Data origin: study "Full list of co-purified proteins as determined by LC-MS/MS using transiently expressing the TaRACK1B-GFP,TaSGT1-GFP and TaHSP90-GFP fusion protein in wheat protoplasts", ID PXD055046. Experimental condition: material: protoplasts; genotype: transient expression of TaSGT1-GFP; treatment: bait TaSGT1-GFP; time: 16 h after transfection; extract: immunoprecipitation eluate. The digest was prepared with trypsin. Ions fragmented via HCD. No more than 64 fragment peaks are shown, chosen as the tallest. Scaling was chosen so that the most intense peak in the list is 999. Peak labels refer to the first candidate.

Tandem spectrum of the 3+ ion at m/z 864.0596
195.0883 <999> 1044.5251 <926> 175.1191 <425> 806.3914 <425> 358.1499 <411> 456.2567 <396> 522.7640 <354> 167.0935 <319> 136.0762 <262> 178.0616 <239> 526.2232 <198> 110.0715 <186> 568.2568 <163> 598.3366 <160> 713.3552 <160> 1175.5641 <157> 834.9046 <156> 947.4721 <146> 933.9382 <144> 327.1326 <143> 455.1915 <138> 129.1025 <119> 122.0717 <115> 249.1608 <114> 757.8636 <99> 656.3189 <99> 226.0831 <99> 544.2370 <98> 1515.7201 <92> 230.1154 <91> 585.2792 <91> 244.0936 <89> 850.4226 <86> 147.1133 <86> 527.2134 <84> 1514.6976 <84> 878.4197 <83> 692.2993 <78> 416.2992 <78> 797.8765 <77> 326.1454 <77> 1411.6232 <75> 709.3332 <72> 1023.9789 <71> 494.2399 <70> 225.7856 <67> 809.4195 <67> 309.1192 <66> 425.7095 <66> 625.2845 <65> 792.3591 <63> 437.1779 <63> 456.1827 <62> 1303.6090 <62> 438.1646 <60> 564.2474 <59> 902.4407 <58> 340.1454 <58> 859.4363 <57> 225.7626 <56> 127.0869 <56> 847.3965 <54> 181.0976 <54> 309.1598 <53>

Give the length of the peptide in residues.
A total of 24 residues.

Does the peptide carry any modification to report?
None.

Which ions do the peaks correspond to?
y(1) 175.12, y(4) 456.26, y(6) 598.34, y(7) 713.36, y(8) 850.42, y(8)^2 425.71, y(9) 947.47, y(10) 1044.53, y(10)^2 522.76, y(11) 1175.56, y(12) 1303.61, y(13)^2 709.33, y(14) 1514.70, y(14)^2 757.86, y(15)^2 806.39, y(16)^2 834.90, y(17)^2 878.42, y(19)^2 1023.98, b(2) 244.09, b(5) 544.24, y(15)-17^2 797.88, y(18)-17^2 933.94, b(2)-18 226.08, b(3)-18 327.13, b(4)-18 455.19, b(5)-18 526.22, b(5)-17 527.21, int. TQ 230.12, int. PPNQM 568.26, imm. H 110.07, imm. Y 136.08

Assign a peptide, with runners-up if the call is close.
#1 ENTQAYQSGPPNQMPPHDAAPPSR 0.99

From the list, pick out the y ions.
y1, y4, y6, y7, y8, y9, y10, y11, y12, y13, y14, y15, y16, y17 and y19.

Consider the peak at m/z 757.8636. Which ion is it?
At m/z 757.8636: y(14)^2, corresponding to the last 14 residues (PNQMPPHDAAPPSR), charge 2+.

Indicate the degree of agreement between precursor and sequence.
The calculated m/z equals 864.0628; accordingly, the error equals -3.7 ppm.